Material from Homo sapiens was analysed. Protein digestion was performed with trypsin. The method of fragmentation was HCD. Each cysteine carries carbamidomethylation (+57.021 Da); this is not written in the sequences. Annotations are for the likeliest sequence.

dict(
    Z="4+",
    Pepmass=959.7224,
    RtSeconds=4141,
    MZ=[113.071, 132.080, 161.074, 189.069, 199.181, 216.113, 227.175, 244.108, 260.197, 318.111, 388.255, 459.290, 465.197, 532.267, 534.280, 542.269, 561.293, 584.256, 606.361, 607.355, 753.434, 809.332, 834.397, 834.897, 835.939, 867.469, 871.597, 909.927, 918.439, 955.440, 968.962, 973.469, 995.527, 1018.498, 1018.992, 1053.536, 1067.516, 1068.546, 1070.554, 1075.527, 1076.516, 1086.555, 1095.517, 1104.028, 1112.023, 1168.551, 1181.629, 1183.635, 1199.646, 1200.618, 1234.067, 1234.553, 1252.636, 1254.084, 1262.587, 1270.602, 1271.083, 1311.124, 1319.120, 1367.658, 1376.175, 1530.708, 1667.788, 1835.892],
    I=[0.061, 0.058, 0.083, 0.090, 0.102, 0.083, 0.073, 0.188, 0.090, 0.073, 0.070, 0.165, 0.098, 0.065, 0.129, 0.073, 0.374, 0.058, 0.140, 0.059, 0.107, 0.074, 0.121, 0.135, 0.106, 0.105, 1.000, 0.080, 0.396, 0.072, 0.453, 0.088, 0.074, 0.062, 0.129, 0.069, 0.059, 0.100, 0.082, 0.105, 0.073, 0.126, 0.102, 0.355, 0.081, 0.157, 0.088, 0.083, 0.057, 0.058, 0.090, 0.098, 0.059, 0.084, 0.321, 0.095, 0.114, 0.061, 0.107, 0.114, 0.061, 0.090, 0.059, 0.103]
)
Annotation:
ion	m/z
y(2)	260.197
y(3)	388.255
y(4)	459.290
y(5)	606.361
y(6)	753.434
y(7)	867.469
y(8)	995.527
y(10)	1252.636
y(11)	1367.658
y(12)	1530.708
y(13)	1667.788
y(13)²⁺	834.397
y(15)	1835.892
y(15)²⁺	918.439
y(16)²⁺	968.962
y(17)²⁺	1018.498
y(18)²⁺	1075.527
y(19)²⁺	1104.028
y(20)²⁺	1168.551
y(21)²⁺	1234.067
y(22)²⁺	1262.587
y(23)²⁺	1319.120
b(9)	973.469
b(10)	1086.555
b(11)	1199.646
y(15)-NH3²⁺	909.927
y(19)-NH3²⁺	1095.517
y(22)-NH3²⁺	1254.084
b(10)-H2O	1068.546
b(11)-H2O	1181.629
internal-GM-CO	161.074
internal-GM	189.069
internal-LL-CO	199.181
internal-LL	227.175
internal-GME	318.111
y(13)²⁺ 13C	834.897
y(17)²⁺ 13C	1018.992
Proposed sequence: GW(+15.99)GQLTSNLLLIGMEGNVTPAHYDEQQNFFAQIK (confidence 70%) or GWGQLTSNLLLIGM(+15.99)EGNVTPAHYDEQQNFFAQIK (confidence 30%)
The doubt is over which residue is modified.
Protein: Hypoxia-inducible factor 1-alpha inhibitor (HIF1AN, Q9NWT6)
Species: Homo sapiens